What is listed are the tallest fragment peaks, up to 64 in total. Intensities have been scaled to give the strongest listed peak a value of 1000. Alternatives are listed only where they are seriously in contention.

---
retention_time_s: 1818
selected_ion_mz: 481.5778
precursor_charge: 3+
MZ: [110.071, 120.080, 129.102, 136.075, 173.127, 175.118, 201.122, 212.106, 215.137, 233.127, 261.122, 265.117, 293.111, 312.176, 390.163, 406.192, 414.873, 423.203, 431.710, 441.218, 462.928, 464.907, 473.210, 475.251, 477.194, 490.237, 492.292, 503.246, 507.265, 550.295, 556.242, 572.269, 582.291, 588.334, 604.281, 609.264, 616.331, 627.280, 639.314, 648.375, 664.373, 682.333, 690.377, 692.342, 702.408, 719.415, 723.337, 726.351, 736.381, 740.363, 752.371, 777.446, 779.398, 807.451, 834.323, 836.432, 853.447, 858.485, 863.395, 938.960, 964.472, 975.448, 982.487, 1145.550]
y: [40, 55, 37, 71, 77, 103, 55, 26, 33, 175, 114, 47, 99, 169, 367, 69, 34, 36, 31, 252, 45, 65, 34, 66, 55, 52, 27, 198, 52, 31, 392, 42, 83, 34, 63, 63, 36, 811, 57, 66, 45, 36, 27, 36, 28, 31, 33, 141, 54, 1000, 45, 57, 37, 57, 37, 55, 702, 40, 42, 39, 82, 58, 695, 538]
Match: LSPYEILADEHR [99%]
Mods: none | Molecular formula: C64H99N17O21 | Calculated monoisotopic mass: 1441.7201 Da | Precursor error: -5.9 ppm | Source protein: Uncharacterized protein (PPAR00522_LOCUS4017, A0A7S0US36) | Order taken from the database: L1-S2
Assigned peaks:
740.363 → y6
627.280 → y5
853.447 → y7
982.487 → y8
1145.550 → y9
556.242 → y4
390.163 → int. PYE
441.218 → y3
503.246 → int. PYEI
233.127 → int. PY-CO
312.176 → y2
261.122 → int. PY
175.118 → y1
293.111 → int. YE
964.472 → y8-H2O
173.127 → a2
136.075 → imm. Y
406.192 → int. YEI
609.264 → y5-H2O
201.122 → b2
477.194 → int. SPYE
265.117 → int. YE-CO
572.269 → b5-H2O
110.071 → imm. H
616.331 → int. PYEIL
423.203 → y3-H2O
414.873 → y10+++
723.337 → y6-NH3
212.106 → y3-H2O++

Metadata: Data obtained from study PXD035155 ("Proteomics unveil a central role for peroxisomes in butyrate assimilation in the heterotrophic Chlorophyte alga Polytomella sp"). The biological source of the sample is Polytomella sp. SAG 198.80. Recorded for this sample: strain: SAG 198.80; material: cells; medium: HAP medium with acetate (1 gC/L); time: exponential growth phase. Protease for the digest: trypsin. Acquisition instrument: Q Exactive HF.